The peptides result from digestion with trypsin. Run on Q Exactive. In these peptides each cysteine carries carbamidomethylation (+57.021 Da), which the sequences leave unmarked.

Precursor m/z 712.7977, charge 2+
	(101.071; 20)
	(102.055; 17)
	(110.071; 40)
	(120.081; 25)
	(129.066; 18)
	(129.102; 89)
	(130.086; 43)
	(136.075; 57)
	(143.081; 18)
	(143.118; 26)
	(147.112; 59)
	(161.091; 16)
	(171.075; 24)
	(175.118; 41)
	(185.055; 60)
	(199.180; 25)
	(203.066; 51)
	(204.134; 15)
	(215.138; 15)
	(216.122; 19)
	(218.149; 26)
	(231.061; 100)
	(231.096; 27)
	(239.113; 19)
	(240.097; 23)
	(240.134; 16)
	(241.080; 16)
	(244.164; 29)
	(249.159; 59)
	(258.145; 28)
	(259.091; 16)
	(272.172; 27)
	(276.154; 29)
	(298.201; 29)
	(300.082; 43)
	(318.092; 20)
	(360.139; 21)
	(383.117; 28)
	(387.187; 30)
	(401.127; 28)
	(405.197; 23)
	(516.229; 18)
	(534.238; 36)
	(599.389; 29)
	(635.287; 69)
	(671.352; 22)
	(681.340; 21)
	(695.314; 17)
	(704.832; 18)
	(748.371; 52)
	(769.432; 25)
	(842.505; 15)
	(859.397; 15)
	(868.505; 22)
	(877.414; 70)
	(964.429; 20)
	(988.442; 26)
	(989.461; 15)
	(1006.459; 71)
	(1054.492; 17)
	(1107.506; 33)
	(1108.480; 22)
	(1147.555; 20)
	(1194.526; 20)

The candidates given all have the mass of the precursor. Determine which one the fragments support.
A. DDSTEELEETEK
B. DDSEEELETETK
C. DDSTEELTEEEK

Selected: C, DDSTEELTEEEK. Matched ions (b and y): 10 for A, 5 for B and 12 for C.

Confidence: firm
Explained peaks: 102.055 immonium E; 129.102 y(1)-H2O; 130.086 y(1)-NH3; 147.112 y(1); 203.066 a(2); 215.138 internal LT; 231.061 b(2); 231.096 internal TE; 241.080 internal EE-H2O; 258.145 y(2)-H2O; 259.091 internal EE; 276.154 y(2); 300.082 b(3)-H2O; 318.092 b(3); 360.139 internal TEE; 387.187 y(3)-H2O; 401.127 b(4)-H2O; 405.197 y(3); 516.229 y(4)-H2O; 534.238 y(4); 635.287 y(5); 748.371 y(6); 859.397 y(7)-H2O; 877.414 y(7); 988.442 y(8)-H2O; 1006.459 y(8); 1107.506 y(9); 1194.526 y(10)